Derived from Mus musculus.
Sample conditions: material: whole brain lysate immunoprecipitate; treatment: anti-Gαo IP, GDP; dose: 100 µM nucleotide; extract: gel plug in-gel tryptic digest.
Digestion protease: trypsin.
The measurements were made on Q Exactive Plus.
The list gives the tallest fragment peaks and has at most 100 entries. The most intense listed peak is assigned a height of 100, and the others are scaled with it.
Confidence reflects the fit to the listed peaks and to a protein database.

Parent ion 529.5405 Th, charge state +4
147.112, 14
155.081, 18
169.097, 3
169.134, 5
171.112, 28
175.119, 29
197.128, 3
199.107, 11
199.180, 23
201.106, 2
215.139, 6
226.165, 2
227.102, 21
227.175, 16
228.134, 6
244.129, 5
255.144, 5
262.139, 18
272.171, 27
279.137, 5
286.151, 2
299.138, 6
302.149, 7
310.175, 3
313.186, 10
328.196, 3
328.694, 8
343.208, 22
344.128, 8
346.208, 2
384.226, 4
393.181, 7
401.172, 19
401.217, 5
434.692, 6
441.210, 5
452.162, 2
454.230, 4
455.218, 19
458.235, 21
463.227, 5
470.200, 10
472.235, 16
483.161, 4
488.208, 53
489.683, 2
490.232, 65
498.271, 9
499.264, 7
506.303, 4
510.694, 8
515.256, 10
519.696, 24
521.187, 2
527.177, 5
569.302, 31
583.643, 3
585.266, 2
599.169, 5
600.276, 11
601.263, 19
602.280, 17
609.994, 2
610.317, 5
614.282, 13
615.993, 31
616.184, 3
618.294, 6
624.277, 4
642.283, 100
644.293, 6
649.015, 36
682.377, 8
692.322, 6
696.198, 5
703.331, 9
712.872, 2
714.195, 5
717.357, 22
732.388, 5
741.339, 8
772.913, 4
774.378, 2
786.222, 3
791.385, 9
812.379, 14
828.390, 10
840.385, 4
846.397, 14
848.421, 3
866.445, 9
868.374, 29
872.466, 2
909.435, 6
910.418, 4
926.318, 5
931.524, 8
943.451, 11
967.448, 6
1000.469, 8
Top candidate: AVVPPARPRPTQAATSGGPER (confidence 0.98)
Theoretical neutral mass: 2114.1345 Da
Intensity explained: 18%
Cleavages seen: 10 of 20
Protein's organism: Mus musculus
Measured neutral mass: 2114.133 Da
Stretches of unproven order: A1-V2, P5-R7, P8-A13, T15-S16, P19-E20
Fragment ions: b2 171.11 | y1 175.12 | y2-H2O 286.15 | y3 401.22 | y4-NH3 441.21 | y4 458.24 | y5 515.26 | y17³⁺ 583.64 | y6-NH3 585.27 | y18³⁺ 615.99 | y19³⁺ 649.02 | y7 703.33 | y14²⁺ 712.87 | y8 774.38 | y9-NH3 828.39 | y17-NH3²⁺ 866.45